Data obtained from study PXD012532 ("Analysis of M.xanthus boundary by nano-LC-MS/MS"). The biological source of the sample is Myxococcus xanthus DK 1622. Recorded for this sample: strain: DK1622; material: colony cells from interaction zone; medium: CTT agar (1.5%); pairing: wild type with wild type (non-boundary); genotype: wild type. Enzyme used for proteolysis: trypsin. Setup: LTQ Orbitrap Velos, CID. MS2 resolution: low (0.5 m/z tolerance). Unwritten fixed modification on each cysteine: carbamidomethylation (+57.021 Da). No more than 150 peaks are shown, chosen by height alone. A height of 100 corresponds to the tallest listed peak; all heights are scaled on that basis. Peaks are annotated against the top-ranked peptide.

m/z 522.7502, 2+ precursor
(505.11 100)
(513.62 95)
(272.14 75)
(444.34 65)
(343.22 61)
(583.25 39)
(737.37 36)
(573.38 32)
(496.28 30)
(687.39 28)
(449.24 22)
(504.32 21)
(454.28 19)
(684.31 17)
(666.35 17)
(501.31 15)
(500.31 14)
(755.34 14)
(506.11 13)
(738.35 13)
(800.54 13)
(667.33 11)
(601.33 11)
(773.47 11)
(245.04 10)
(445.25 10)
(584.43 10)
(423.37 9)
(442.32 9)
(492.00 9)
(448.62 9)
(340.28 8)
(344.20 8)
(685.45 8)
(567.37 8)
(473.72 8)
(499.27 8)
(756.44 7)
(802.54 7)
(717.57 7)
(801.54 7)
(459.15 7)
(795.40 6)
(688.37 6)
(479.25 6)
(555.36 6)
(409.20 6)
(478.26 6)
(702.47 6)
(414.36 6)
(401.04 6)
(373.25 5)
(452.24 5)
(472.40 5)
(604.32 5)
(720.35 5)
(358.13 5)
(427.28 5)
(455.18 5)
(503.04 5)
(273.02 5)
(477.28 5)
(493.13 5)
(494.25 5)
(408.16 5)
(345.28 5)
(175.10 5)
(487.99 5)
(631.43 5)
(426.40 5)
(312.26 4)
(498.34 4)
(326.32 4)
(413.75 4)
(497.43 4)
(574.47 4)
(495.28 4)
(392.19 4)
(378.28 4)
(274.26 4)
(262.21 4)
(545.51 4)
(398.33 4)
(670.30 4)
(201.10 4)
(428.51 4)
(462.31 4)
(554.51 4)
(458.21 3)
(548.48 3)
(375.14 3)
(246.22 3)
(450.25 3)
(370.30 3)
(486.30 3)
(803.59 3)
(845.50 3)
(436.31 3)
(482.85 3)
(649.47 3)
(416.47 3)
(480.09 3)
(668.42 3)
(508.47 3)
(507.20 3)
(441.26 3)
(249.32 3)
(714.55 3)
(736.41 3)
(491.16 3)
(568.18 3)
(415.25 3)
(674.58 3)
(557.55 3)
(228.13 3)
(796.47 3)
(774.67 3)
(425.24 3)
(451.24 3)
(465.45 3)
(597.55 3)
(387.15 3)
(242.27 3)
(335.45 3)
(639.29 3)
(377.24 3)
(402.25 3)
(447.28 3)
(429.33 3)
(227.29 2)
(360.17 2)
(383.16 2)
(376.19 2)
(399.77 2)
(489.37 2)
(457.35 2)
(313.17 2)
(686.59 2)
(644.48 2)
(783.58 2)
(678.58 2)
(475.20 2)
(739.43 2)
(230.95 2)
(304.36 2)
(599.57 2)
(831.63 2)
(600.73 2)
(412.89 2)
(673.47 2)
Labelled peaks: y2 +PR 272.14, y3 +A 343.22, y4 +T 444.34, y5 +E 573.38, y6 +N 687.39, y7 +L 800.54, b2 +ED 245.04, b5 +LNE 601.33, b7 +TA 773.47, b3-H2O 340.28, b4-H2O 454.28, b5-H2O 583.25, b6-H2O 684.31, b7-H2O 755.34, parent-H2O^2 513.62, y4 isotope 445.25, y5 isotope 574.47, b5-H2O isotope 584.43, b6-H2O isotope 685.45, y6 isotope 688.37, b7 isotope 774.67, y7 isotope 801.54
Possible sequences: {"EDLNETAPR": "99%"}
Modified residues: none
Calculated mass: 1043.4884 Da
Precursor mass error: -2.4 ppm
Intensity explained: 42%
Backbone bonds with an ion: 6 of 8
Protein match: Glutamine--tRNA ligase (glnS, Q1D9U0)
Position in protein: 336-344
Protein's organism: Myxococcus xanthus
Neutral mass: 1043.486 Da